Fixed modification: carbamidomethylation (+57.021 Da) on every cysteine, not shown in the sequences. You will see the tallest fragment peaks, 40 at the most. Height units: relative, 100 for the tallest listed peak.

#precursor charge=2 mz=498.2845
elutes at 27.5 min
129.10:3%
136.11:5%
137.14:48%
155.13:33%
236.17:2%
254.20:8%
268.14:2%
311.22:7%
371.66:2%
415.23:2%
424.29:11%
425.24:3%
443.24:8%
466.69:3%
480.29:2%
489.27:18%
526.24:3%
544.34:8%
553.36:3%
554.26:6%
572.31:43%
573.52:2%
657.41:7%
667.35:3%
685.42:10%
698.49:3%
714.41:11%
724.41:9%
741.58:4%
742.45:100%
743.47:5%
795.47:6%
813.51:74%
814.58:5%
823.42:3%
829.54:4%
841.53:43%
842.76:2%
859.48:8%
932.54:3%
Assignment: R(+10)FEELGVK(+8) (99%)
Formula: C32[13C]12H72N6[15N]6O13; Monoisotopic mass: 994.5566 Da; Cleavages seen: 6 of 7; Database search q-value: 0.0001; From protein: Lactoylglutathione lyase (GLO1, Q04760); Residues: 141-148
Annotated peaks:
129.10:3% unknown
136.11:5% unknown
137.14:48% y1-H2O+
155.13:33% y1+
236.17:2% y2-H2O+
254.20:8% y2+
268.14:2% unknown
311.22:7% y3+
371.66:2% unknown
415.23:2% unknown
424.29:11% y4+
425.24:3% unknown
443.24:8% b3+
466.69:3% unknown
480.29:2% unknown
489.27:18% parent-H2O++
526.24:3% unknown
544.34:8% a4+
553.36:3% y5+
554.26:6% b4-H2O+
572.31:43% b4+
573.52:2% unknown
657.41:7% a5+
667.35:3% b5-H2O+
685.42:10% b5+
698.49:3% unknown
714.41:11% a6+
724.41:9% b6-H2O+
741.58:4% unknown
742.45:100% b6+
743.47:5% b6+ isotope
795.47:6% unknown
813.51:74% a7+
814.58:5% unknown
823.42:3% b7-H2O+
829.54:4% y7+
841.53:43% b7+
842.76:2% unknown
859.48:8% unknown
932.54:3% unknown

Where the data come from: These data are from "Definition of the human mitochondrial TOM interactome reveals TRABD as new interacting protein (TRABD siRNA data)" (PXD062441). Material from Homo sapiens was analysed. Protein digestion was performed with trypsin. Note that the data were acquired on Orbitrap Ascend with HCD fragmentation. Fragment tolerance: 0.5 m/z.